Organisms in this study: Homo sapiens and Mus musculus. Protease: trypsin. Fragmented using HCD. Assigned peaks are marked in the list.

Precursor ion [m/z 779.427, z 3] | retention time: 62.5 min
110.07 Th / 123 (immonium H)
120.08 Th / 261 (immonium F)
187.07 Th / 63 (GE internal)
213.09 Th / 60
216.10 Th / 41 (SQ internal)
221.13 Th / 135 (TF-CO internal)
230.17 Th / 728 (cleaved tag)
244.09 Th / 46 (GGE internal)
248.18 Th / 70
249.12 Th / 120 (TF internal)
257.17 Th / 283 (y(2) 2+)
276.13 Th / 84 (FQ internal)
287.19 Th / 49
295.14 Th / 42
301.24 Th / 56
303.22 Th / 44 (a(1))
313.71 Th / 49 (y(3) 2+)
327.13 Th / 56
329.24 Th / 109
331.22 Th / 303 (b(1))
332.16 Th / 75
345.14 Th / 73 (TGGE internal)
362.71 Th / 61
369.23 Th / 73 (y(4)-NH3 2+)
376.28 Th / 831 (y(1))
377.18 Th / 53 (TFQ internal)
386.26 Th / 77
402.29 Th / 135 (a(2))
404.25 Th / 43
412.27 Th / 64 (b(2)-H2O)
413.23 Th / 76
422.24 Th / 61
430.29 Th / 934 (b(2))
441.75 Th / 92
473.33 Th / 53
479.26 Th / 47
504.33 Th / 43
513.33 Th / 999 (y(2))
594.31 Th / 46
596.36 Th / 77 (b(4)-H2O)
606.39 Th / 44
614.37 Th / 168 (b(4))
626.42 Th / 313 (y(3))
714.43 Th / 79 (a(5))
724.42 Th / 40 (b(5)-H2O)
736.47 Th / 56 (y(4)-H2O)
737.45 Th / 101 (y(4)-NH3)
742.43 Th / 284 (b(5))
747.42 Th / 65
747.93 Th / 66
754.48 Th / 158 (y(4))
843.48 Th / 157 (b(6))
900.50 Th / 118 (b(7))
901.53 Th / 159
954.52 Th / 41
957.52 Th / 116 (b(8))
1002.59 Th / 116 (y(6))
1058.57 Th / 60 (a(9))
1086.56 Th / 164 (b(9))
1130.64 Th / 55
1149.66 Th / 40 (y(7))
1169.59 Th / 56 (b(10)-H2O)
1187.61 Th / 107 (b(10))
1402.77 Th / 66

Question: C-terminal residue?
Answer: Lysine, written K.

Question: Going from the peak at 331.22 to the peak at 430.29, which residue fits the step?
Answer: Gap of 99.07 observed, consistent with residue mass 99.07 for valine (V).

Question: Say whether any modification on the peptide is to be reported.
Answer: Yes, the following: a TMT 6/10/11-plex tag on the N-terminus and a TMT 6/10/11-plex tag on K17.

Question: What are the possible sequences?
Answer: [+229.1629]-TVPSQTGGETFTFQIHK[+229.1629] [99%]